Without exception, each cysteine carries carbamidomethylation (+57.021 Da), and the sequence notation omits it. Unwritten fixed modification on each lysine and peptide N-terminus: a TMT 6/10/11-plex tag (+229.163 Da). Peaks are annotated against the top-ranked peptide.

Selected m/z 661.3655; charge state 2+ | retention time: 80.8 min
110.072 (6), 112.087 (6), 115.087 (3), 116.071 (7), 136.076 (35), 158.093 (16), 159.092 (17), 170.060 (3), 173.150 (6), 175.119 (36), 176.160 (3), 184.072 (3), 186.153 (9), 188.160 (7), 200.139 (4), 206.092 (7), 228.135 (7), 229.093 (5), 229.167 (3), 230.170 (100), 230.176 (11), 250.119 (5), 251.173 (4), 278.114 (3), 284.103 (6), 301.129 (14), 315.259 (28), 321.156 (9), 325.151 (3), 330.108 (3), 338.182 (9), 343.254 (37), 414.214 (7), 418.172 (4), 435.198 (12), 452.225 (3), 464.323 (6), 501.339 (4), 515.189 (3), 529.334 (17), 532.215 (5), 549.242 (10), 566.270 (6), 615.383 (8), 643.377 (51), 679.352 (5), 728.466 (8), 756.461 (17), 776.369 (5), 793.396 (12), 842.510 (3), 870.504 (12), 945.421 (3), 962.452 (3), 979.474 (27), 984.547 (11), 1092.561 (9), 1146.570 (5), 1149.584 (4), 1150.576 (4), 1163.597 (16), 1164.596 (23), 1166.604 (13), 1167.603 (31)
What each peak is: imm R-NH3 (112.087) | imm Y (136.076) | y_1-NH3 (158.093) | imm W (159.092) | y_1 (175.119) | NL-CO internal (200.139) | NL internal (228.135) | NN internal (229.093) | tag ion (230.170) | NY-CO internal (250.119) | NY internal (278.114) | WN internal (301.129) | a_1 (315.259) | y_2-NH3 (321.156) | y_2 (338.182) | b_1 (343.254) | WNL internal (414.214) | y_3-NH3 (435.198) | y_3 (452.225) | a_2 (501.339) | b_2 (529.334) | y_4-NH3 (549.242) | y_4 (566.270) | a_3 (615.383) | b_3 (643.377) | y_5 (679.352) | a_4 (728.466) | b_4 (756.461) | y_6-NH3 (776.369) | y_6 (793.396) | a_5 (842.510) | b_5 (870.504) | y_7-NH3 (962.452) | y_7 (979.474) | b_6 (984.547)
ID: LWNLNNYR
Posterior probability: 0.99
Molecular formula: C58[13C]4H93N16[15N]O15; Monoisotopic mass: 1320.7142 Da; Explained intensity: 73%; Bonds covered: 7 of 7; Protein match: Pre-mRNA-processing-splicing factor 8 (PRPF8, Q6P2Q9); Location: 1464-1471; Species: Homo sapiens; Order not shown by the fragments: none

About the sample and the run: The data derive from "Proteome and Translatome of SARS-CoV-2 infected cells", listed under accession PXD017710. Origin (species): Homo sapiens. Sample conditions: run type: fraction series; material: cells; fraction: 7. Proteins were subjected to digestion with trypsin. Fragment spectra were generated by HCD and measured on Q Exactive HF.